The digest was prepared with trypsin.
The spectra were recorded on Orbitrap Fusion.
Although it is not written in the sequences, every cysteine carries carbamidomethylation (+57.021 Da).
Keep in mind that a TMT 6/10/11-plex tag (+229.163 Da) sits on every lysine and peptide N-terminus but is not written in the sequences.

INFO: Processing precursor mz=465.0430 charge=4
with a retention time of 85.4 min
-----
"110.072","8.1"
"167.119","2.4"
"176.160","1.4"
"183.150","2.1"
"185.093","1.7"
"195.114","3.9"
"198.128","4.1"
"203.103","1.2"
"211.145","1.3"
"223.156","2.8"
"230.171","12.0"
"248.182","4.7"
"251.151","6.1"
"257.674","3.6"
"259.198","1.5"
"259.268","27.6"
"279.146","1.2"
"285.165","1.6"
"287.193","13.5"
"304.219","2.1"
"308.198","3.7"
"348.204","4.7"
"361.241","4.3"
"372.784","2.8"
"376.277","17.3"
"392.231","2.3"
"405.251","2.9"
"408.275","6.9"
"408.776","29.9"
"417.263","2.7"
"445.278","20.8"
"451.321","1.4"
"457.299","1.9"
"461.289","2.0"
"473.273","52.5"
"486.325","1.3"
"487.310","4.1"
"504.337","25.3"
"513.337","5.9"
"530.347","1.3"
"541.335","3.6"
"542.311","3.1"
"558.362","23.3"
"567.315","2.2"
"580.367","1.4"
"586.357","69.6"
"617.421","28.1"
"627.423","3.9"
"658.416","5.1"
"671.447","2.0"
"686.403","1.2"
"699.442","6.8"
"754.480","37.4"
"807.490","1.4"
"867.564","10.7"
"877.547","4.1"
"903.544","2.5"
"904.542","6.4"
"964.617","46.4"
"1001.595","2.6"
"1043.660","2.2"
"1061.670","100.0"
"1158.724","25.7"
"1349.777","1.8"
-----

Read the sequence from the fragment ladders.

Precursor at m/z 465.0430 and 4+, hence neutral mass 1856.143 Da.

In the y series, reading runs from the C-terminus and begins at water plus a proton (19.018):
y1 376.277: +357.259 = K(+229.16)
y2 504.337: +128.060 = Q
y3 617.421: +113.084 = L/I
y4 754.480: +137.059 = H
y5 867.564: +113.084 = L/I
y6 964.617: +97.053 = P
y7 1061.670: +97.053 = P
y8 1158.724: +97.054 = P
From the end of the y ladder to the whole peptide (MH+): 698.43 = a stretch of undetermined residues

b series read N-terminus first; origin at a proton (1.007):
b1 287.193: +286.186 = G with the terminal +229.16
b2 473.273: +186.080 = W
b3 586.357: +113.084 = L/I
b4 699.442: +113.085 = L/I

This spectrum was matched to GWLIPPPLHLQK, which has a computed mass of 1856.144 Da. These steps cannot tell L from I.

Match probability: 0.99
Interpreted peaks:
110.072  H immonium
167.119  internal PP-CO
183.150  internal IP-CO
195.114  internal PP
211.145  internal IP
223.156  internal LH-CO
230.171  intact tag
251.151  internal LH
259.198  a1
287.193  b1
308.198  internal IPP
348.204  internal PLH
376.277  y1
405.251  internal IPPP
445.278  a2
461.289  internal PLHL
473.273  b2
486.325  y2-H2O
487.310  y2-NH3
504.337  y2
542.311  internal PPPLH
558.362  a3
586.357  b3
617.421  y3
671.447  a4
686.403  internal PPLHLQ
699.442  b4
754.480  y4
867.564  y5
964.617  y6
1061.670  y7
1158.724  y8